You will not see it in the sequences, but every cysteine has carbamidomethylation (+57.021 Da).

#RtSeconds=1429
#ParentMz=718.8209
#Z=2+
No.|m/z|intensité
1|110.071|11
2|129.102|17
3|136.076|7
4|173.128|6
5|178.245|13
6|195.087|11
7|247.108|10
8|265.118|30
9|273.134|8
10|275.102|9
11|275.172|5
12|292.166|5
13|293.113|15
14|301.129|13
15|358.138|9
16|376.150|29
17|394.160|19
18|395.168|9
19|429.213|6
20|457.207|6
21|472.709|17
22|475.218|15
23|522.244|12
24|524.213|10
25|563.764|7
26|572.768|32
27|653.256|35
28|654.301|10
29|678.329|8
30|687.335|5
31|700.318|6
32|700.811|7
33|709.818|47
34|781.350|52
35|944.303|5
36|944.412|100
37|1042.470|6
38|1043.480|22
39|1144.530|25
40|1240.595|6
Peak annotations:
y3 +M[Dioxidation]GR 395.168
y4 +E 524.213
y5 +E 653.256
y6 +K 781.350
y7 +Y 944.412
y7++ 472.709
y8 +V 1043.480
y8++ 522.244
y9 +T 1144.530
y9++ 572.768
y10++ +Y 654.301
b2 +EY 293.113
b3 +T 394.160
b8 1042.470
y9-H2O++ 563.764
b2-H2O 275.102
b3-H2O 376.150
b4-H2O 475.218
a2 265.118
prec-H2O++ 709.818
internal YK 292.166
Y immonium 136.076
Peptide candidates: {"EYTVYKEEM[Dioxidation]GR": 0.85}
Mods: dioxidation on M9; Molecular formula: C61H93N15O23S; Theoretical neutral mass: 1435.6289 Da; Mass error: -1.2 ppm; Intensity explained: 77%; Observed mass: 1435.627 Da

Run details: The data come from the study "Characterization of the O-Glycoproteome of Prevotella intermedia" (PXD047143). Material from Prevotella intermedia ATCC 25611 = DSM 20706 was analysed. Experimental condition: strain: ATCC 25611. Enzyme used for proteolysis: trypsin. Which instrument? Orbitrap Fusion Lumos.